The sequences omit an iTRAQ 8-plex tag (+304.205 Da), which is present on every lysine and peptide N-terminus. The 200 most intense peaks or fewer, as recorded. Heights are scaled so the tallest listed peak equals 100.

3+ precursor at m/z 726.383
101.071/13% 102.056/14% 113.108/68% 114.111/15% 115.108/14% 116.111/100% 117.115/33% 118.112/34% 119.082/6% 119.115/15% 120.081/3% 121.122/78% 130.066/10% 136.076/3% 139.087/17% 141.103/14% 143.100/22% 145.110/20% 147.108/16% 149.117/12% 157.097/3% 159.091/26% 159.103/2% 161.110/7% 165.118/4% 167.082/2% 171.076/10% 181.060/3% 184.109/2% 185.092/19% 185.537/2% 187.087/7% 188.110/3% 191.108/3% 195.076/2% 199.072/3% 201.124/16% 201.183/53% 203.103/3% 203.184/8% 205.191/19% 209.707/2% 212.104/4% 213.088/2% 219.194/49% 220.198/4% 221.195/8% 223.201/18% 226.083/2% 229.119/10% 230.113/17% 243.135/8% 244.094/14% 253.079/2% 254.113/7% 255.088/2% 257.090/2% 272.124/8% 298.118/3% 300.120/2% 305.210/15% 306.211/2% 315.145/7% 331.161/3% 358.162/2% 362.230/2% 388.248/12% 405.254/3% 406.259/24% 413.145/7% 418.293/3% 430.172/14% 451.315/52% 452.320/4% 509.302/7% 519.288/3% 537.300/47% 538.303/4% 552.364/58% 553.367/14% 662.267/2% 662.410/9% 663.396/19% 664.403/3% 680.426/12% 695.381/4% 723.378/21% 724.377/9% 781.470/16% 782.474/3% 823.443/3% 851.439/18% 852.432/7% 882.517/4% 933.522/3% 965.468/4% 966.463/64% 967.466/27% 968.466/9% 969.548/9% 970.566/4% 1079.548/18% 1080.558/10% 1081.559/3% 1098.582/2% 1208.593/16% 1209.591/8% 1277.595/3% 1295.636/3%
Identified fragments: 451.315 (y(1)), 552.364 (y(2)), 680.426 (y(3)), 781.470 (y(4)), 882.517 (y(5)), 969.548 (y(6)), 1098.582 (y(7)), 406.259 (b(1)), 537.300 (b(2)), 723.378 (b(3)), 851.439 (b(4)), 966.463 (b(5)), 1079.548 (b(6)), 1208.593 (b(7)), 662.410 (y(3)-H2O), 663.396 (y(3)-NH3), 519.288 (b(2)-H2O), 509.302 (a(2)), 695.381 (a(3)), 823.443 (a(4)), 185.092 (internal TT-H2O), 201.124 (internal DL-CO), 203.103 (internal TT), 212.104 (internal TQ-H2O), 229.119 (internal DL), 230.113 (internal TQ), 243.135 (internal LE), 244.094 (internal QD), 315.145 (internal WQ), 331.161 (internal TTQ), 358.162 (internal DLE), 430.172 (internal WQD), 101.071 (Q immonium), 102.056 (E immonium), 159.091 (W immonium), 305.210 (tag ion), 113.108 (tag reporter), 114.111 (tag reporter), 115.108 (tag reporter), 116.111 (tag reporter), 117.115 (tag reporter), 118.112 (tag reporter), 119.115 (tag reporter), 121.122 (tag reporter), 306.211 (tag ion 13C), 452.320 (y(1) 13C), 538.303 (b(2) 13C), 553.367 (y(2) 13C), 664.403 (y(3)-NH3 13C), 724.377 (b(3) 13C), 782.474 (y(4) 13C), 967.466 (b(5) 13C), 968.466 (b(5) 13C2), 1080.558 (b(6) 13C), 1081.559 (b(6) 13C2), 1209.591 (b(7) 13C)
Plausible peptides:
#1 TMWQDLESTTQTK (confidence 99%)
Modified residues: only the fixed ones
Theoretical neutral mass: 2176.1295 Da
Protein's organism: Acanthochromis polyacanthus
Neutral mass: 2176.127 Da
Residues the ladder does not order: none

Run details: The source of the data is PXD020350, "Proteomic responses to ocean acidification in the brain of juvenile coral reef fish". Taxon: Acanthochromis polyacanthus. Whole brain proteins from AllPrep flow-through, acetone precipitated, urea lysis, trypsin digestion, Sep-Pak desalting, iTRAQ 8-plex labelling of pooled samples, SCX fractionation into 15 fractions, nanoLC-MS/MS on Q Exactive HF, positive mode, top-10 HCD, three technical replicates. Experimental condition: material: whole brain; time: juvenile, 5 weeks old; extract: protein, tryptic peptides, SCX fractionated; mixed channels: control and elevated CO2 (short-term, long-term, inter-generational) for sensitive and tolerant parental phenotypes. The enzyme used for digestion was trypsin. Acquisition instrument: Q Exactive HF.